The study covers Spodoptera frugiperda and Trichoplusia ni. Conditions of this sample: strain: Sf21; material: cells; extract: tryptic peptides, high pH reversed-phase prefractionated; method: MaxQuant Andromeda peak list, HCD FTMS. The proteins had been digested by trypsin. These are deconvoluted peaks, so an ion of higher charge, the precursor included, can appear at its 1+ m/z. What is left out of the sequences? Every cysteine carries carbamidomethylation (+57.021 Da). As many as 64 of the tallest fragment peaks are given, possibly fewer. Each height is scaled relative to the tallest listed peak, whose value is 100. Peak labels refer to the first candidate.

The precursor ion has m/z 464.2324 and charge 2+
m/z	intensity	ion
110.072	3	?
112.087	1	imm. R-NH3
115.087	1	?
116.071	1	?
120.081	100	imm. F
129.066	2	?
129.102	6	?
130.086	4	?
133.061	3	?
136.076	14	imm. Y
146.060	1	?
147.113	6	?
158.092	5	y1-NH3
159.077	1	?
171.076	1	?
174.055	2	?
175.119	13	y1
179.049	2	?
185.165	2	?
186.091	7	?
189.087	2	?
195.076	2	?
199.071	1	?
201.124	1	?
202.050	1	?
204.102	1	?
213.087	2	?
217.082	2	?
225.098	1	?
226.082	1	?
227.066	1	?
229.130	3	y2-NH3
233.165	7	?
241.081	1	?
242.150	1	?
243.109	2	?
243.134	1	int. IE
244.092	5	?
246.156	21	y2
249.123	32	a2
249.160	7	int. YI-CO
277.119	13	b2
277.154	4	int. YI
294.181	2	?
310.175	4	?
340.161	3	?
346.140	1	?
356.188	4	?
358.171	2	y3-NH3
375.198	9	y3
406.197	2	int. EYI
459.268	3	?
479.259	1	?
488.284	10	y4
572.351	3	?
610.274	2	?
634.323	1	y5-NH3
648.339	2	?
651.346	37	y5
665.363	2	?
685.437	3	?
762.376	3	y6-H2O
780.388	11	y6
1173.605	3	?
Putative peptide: FEYIEAR
Confidence: 0.99
Elemental formula: C43H62N10O13
Calculated mass: 926.4498 Da
Precursor error: +0.5 ppm
Matched intensity: 72%
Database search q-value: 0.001
Precursor neutral mass: 926.450 Da